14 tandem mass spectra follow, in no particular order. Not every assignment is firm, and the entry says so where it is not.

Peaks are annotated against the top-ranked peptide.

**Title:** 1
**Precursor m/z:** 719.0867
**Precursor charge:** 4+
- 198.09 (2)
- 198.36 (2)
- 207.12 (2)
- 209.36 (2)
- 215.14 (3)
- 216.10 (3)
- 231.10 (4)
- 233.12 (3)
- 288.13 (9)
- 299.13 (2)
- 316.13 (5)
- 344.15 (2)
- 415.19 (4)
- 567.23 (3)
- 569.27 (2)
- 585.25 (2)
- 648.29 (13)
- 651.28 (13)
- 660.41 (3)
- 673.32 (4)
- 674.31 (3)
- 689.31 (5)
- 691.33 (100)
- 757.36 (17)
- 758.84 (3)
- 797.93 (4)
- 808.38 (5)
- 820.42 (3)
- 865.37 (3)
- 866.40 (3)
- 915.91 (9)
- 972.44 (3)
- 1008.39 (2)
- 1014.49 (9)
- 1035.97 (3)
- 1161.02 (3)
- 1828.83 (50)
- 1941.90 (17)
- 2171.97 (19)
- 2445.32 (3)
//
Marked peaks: y4 at 567.23; y7 at 808.38; y13++ at 757.36; y14++ at 866.40; y15 at 1828.83; y16 at 1941.90; y17++ at 1035.97; y18 at 2171.97; b3 at 216.10; b4 at 344.15; b5 at 415.19; b3-H2O at 198.09
Best match: SGAQATWTELPW[Dioxidation]PHEKVDGALC[Carbamidomethyl]MEK - 40%

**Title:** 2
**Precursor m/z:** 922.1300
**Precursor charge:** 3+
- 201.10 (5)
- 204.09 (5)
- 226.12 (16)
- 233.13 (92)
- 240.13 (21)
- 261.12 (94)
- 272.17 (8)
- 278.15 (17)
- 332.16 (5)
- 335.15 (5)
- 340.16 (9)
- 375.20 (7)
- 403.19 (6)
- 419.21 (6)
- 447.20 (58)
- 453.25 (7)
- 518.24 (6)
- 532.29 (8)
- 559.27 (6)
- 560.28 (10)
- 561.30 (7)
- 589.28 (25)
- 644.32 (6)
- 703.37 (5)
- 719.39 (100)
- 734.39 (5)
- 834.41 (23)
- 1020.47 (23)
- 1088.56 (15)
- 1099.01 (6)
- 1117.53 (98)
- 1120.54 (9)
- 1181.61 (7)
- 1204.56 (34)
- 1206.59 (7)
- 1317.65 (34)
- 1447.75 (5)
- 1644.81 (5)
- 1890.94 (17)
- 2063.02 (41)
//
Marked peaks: no assignments
Best match: none found

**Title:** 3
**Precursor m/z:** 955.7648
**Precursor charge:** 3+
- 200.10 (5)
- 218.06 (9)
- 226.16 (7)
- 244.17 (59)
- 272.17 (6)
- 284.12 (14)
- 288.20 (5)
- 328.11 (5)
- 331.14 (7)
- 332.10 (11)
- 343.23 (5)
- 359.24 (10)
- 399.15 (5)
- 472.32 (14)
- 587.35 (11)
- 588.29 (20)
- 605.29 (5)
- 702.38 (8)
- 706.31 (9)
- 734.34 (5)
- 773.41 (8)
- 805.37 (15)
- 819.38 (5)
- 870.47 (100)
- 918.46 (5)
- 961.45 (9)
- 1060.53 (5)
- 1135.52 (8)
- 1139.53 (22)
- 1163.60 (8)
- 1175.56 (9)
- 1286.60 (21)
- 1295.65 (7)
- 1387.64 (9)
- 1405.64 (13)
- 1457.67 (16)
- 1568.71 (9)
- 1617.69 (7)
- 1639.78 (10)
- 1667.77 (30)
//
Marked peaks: y2 at 288.20; y3 at 359.24; y4 at 472.32; y5 at 587.35; y6 at 702.38; y7 at 773.41; y8 at 870.47; y11 at 1139.53; y12 at 1286.60; y14 at 1457.67; y15 at 1617.69; b6 at 605.29; b7 at 734.34; b8 at 805.37; b9 at 918.46; b11 at 1135.52; int(C[Carbamidomethyl]G) at 218.06; int(DPA) at 284.12; int(LC[Carbamidomethyl]G) at 331.14; int(C[Carbamidomethyl]GN) at 332.10; int(DPAD) at 399.15
Best match: VPSSYAEALC[Carbamidomethyl]GLC[Carbamidomethyl]GNFN[Ammonia-loss]GDPADDLALR - 70%

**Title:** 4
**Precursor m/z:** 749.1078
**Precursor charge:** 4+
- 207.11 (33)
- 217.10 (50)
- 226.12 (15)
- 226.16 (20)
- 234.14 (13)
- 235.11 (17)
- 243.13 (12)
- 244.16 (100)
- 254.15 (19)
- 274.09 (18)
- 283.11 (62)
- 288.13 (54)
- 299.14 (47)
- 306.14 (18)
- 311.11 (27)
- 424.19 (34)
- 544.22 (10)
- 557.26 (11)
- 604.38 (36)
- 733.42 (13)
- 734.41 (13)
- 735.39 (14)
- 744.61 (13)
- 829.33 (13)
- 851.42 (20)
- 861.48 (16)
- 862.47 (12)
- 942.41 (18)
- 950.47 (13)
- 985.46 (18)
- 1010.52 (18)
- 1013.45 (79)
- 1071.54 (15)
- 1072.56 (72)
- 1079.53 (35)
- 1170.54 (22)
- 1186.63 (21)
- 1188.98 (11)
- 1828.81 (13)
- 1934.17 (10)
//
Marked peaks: y5 at 604.38; y6 at 733.42; y7 at 861.48; b7 at 829.33; b8 at 942.41; b9 at 1013.45; a9 at 985.46; precursor-H2O++++ at 744.61
Best match: LSENTDFLAPGVSSFTDSNQQESITKR and a sodium ion in place of a proton (+21.982 Da), position not fixed by the fragments - 40%

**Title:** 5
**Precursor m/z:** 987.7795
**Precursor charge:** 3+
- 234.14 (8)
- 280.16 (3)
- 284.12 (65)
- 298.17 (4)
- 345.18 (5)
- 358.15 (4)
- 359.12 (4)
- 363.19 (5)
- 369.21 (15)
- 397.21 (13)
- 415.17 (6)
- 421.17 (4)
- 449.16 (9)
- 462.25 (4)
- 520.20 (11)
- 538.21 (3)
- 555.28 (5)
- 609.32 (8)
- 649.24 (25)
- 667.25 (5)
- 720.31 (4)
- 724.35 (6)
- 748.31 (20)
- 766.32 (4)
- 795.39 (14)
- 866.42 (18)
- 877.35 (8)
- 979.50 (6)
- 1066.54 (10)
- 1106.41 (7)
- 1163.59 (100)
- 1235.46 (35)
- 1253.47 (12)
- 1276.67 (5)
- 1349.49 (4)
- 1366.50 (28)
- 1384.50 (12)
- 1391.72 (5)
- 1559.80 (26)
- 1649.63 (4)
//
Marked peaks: y5 at 609.32; y6 at 795.39; b7 at 748.31
Best match: EDSPATFYC[Carbamidomethyl]ISM[Oxidation]QWFREWESFVK selected as M+2 - 45%

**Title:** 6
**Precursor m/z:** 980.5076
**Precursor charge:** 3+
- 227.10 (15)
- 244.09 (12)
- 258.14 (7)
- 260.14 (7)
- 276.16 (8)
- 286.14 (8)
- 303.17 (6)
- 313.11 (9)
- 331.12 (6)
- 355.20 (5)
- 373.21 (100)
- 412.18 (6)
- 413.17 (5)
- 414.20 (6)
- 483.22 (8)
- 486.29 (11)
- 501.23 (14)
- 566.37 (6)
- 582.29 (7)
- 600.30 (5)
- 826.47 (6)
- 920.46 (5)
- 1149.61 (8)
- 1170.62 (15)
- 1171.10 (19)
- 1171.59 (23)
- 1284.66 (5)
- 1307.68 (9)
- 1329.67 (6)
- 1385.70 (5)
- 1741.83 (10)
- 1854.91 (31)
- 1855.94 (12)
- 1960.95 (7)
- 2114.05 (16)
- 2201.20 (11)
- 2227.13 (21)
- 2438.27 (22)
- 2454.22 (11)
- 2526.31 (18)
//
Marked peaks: y2 at 276.16; y3 at 373.21; y4 at 486.29; y10 at 1149.61; y12 at 1307.68; y17 at 1854.91; y19 at 2114.05; y21++ at 1170.62; y23 at 2526.31; b3 at 286.14; b4 at 414.20; b5 at 501.23; b6 at 600.30; b8 at 826.47; b23 at 2454.22; y3-H2O at 355.20; b5-H2O at 483.22; b6-H2O at 582.29; a3 at 258.14; int(PE) at 227.10; int(DQ) at 244.09; int(MK) at 260.14; int(DQS-H2O) at 313.11; int(DQS) at 331.12
Best match: AVDQSVLLMKPDAELSASSVYNLLPEK, carrying a sodium ion in place of a proton (+21.982 Da) at an undetermined site - 40%

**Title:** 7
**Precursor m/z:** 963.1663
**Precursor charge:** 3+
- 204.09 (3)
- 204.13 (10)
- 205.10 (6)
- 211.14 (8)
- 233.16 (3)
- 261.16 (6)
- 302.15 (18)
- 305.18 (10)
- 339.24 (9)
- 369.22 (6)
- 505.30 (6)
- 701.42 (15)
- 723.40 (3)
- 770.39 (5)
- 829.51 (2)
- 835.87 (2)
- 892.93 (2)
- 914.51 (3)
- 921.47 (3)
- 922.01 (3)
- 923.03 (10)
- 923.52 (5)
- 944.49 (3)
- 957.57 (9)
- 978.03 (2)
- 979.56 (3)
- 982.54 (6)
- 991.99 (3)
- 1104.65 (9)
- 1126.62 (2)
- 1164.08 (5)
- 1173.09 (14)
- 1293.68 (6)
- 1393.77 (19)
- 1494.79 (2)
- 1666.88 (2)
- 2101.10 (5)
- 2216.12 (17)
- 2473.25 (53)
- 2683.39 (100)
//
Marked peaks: y2 at 204.13; y3 at 305.18; y5 at 505.30; y7 at 701.42; y8 at 829.51; y10 at 957.57; y11 at 1104.65; y19 at 2101.10; y20 at 2216.12; y21++ at 1173.09; y22 at 2473.25; y23++ at 1293.68; y24 at 2683.39; b2 at 205.10; b3 at 302.15; y21-H2O++ at 1164.08; int(PI) at 211.14; int(FL-CO) at 233.16; int(FL) at 261.16; int(PIK) at 339.24
Best match: GFPIKEDFLEQSEQLFGAKPVSLTGK and a sodium ion in place of a proton (+21.982 Da), position not fixed by the fragments - 90%
Taxon: Homo sapiens

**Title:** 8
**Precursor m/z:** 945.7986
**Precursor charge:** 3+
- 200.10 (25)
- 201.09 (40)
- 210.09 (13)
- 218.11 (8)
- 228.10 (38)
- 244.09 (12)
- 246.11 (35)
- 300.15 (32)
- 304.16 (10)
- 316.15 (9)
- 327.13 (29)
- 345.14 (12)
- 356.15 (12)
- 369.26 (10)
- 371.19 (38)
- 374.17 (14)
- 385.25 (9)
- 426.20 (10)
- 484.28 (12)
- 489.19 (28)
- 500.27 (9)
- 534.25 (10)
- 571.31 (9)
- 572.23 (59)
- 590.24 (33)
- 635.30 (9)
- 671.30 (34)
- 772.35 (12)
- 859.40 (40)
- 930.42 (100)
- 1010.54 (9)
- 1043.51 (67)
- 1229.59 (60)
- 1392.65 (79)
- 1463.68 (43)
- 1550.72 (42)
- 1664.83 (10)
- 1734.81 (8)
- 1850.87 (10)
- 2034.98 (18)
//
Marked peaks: y2 at 304.16; y4 at 534.25; y5 at 635.30; y6 at 772.35; y7 at 859.40; y8 at 930.42; y9 at 1043.51; y10 at 1229.59; y11 at 1392.65; y12 at 1463.68; y13 at 1550.72; b2 at 246.11; b3 at 374.17; b4 at 489.19; b5 at 590.24; b2-H2O at 228.10; b3-H2O at 356.15; b5-H2O at 572.23; b6-H2O at 671.30; a2 at 218.11; int(QD) at 244.09; int(ALD) at 300.15; int(DTV) at 316.15; int(TQD-H2O) at 327.13; int(TQD) at 345.14; int(ALDA) at 371.19
Best match: [Carbamidomethyl]-STQDTVIALDALSAYWIASHTTEER - 75%

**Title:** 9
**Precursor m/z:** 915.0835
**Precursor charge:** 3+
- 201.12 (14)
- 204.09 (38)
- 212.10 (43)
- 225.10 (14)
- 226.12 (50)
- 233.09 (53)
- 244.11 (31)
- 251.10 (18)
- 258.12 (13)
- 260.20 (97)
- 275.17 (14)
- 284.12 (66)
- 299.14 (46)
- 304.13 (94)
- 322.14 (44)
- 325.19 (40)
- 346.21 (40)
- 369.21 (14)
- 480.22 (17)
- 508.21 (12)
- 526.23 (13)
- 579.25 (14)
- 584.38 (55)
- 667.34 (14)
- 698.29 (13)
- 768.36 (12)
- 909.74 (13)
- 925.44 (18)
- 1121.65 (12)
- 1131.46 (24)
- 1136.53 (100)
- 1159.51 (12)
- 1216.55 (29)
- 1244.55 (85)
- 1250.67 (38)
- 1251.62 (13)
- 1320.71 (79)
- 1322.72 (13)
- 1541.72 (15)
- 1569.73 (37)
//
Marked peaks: y2 at 275.17; y3 at 346.21; y6 at 667.34; y9 at 925.44; y11 at 1136.53; b11 at 1159.51; b3-NH3 at 284.12; b6-NH3 at 526.23; b8-NH3 at 768.36; int(PNS) at 299.14; int(TGY-H2O) at 304.13; int(TGY) at 322.14
Best match: QATGQGLEWMGWM[Oxidation]NPNSGNTGYAQK selected as M+1 - 65%; alternatively QATGQGLEWM[Oxidation]GWMNPNSGNTGYAQK selected as M+1 - 20%
Same sequence; the site is what is uncertain.
Taxon: Homo sapiens

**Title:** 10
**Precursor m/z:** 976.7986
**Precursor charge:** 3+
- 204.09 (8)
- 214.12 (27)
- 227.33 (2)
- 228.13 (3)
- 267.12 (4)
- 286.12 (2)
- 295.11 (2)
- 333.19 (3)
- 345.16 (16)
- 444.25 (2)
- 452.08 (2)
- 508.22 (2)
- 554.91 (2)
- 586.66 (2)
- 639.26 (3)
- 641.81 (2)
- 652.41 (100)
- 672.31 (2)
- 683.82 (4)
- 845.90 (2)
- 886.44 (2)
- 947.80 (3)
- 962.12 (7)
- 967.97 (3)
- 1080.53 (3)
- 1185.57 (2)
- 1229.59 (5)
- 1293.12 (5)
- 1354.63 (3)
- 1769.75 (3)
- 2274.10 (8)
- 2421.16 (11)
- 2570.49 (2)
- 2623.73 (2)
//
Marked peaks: y6 at 652.41; y20++ at 1080.53; y21 at 2274.10; y22 at 2421.16; b2 at 214.12; b3 at 345.16; b4 at 508.22; int(MY-CO) at 267.12; int(MY) at 295.11
Best match: NVMYFNGNSDASTIKEN[Deamidated]QFDPPIVAR - 25%; alternatively NVMYFNGN[Deamidated]SDASTIKENQFDPPIVAR - 20%; alternatively NVMYFN[Deamidated]GNSDASTIKENQFDPPIVAR - 5%
Same sequence; the site is what is uncertain.

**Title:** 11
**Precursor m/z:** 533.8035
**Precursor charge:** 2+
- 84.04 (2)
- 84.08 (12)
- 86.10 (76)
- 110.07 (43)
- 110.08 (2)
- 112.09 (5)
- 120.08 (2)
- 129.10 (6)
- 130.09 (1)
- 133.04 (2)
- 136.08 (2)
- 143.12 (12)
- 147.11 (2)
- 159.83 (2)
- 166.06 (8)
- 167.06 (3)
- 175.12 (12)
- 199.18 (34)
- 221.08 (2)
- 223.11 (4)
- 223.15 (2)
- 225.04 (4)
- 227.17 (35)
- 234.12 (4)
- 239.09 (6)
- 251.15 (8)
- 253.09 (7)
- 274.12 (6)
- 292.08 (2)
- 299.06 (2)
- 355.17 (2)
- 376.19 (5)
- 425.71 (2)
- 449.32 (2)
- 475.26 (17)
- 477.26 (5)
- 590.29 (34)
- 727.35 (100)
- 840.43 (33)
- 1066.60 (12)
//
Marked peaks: y1 at 175.12; y3 at 475.26; y4 at 590.29; y5 at 727.35; y6 at 840.43; y7++ at 477.26; b2 at 227.17; y5-H2O++ at 355.17; a2 at 199.18; precursor at 1066.60; int(LH-CO) at 223.15; int(LH) at 251.15; int(HD) at 253.09; immonium L/I at 86.10; immonium H at 110.07; immonium R-NH3 at 112.09
Best match: LLLHDK[Carbamidomethyl]DR - 50%; alternatively LLLHDKD[Carbamidomethyl]R - 25%
Same sequence; the site is what is uncertain.

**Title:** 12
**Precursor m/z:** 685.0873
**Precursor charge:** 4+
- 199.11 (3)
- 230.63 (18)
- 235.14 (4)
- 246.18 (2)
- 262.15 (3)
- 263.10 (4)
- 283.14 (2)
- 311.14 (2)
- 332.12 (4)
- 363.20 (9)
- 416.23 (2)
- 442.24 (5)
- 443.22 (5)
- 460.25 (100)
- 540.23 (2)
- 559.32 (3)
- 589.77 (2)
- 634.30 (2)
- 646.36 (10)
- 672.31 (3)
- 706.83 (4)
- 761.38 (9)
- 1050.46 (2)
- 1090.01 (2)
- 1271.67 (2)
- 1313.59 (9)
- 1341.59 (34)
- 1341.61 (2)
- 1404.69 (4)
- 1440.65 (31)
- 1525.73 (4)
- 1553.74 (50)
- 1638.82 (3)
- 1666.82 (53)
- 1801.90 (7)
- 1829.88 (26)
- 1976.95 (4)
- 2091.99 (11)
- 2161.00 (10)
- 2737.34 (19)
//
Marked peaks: y2 at 262.15; y3 at 363.20; y4 at 460.25; y4++ at 230.63; y5 at 559.32; y6 at 646.36; y7 at 761.38; b11 at 1341.59; b12 at 1440.65; b13 at 1553.74; b14 at 1666.82; b15 at 1829.88; b16 at 1976.95; b17 at 2091.99; b18++ at 1090.01; y4-H2O at 442.24; y4-NH3 at 443.22; b18-H2O at 2161.00; a11 at 1313.59; a14 at 1638.82; a15 at 1801.90; precursor at 2737.34; int(PT) at 199.11; int(FD) at 263.10; int(YF-CO) at 283.14; int(YF) at 311.14
Best match: [Carbamidomethyl]-YVSHFETEGPHVLLYFDSVPTSR - 45%; alternatively YVSHFETEGPH[Carbamidomethyl]VLLYFDSVPTSR - 15%; alternatively YVSHFETE[Carbamidomethyl]GPHVLLYFDSVPTSR - 10%; alternatively YVSHFE[Carbamidomethyl]TEGPHVLLYFDSVPTSR - 5%
Same sequence; the site is what is uncertain.

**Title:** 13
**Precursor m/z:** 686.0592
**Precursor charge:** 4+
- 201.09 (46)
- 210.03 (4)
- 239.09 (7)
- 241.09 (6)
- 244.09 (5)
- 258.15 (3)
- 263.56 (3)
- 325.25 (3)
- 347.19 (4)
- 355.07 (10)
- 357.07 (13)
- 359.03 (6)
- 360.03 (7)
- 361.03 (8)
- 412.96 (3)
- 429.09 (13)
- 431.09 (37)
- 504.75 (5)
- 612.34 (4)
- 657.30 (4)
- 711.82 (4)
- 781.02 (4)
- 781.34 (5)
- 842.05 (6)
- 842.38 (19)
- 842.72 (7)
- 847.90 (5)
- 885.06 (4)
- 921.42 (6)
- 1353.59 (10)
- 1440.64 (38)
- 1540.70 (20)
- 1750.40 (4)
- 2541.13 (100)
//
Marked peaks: y3 at 347.19; y5 at 612.34; y8++ at 504.75; y11 at 1353.59; y12 at 1440.64; y20+++ at 781.02; y22 at 2541.13; b2 at 201.09; y2-H2O at 258.15; y12-H2O++ at 711.82; int(EN) at 244.09
Best match: AEAEENEKETAVSTEDDSH[Carbamidomethyl]HKAEK - 25%; alternatively AEAEENEKETAVSTEDD[Carbamidomethyl]SHHKAEK - 10%
Same sequence; the site is what is uncertain.

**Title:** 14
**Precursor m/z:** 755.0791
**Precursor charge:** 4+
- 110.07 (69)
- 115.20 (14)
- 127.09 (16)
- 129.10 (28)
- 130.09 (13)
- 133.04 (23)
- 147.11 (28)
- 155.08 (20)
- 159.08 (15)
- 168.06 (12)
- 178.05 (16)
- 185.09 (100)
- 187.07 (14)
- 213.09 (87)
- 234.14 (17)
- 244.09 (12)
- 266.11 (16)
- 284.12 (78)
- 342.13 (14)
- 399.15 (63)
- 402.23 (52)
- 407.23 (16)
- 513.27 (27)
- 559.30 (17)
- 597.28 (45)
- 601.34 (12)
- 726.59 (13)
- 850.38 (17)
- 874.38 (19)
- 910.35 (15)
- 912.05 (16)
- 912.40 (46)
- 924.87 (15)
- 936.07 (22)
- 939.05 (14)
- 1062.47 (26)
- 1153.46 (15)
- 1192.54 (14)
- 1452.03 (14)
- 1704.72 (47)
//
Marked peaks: y1 at 147.11; y4 at 402.23; y11 at 1192.54; y21++ at 1062.47; y27+++ at 912.05; b2 at 213.09; b3 at 284.12; b4 at 399.15; y1-H2O at 129.10; y1-NH3 at 130.09; y5-NH3 at 513.27; b3-H2O at 266.11; a2 at 185.09; int(PG-CO) at 127.09; int(PG) at 155.08; int(AS) at 159.08; int(AD) at 187.07; immonium H at 110.07
Best match: DPADASEAHESSSRGEAGAPGEEDIQGPTK + a sodium ion in place of a proton (+21.982 Da) (site open) - 40%

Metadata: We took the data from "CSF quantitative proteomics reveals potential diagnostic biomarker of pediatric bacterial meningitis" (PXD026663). The sample under study is from Homo sapiens. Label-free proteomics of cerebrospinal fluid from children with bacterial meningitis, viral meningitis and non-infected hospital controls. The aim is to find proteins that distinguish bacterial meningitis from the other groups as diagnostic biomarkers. CSF 50 ul, RapigestSF denaturation, DTT reduction, IAM alkylation, overnight trypsin digestion, desalting; nanoLC (EASY-nLC 1000) Q Exactive Plus, 120 min gradient, DDA HCD. Digestion enzyme: trypsin. Peaks come from MaxQuant's processed lists, in which most multiply charged fragments are given as 1+.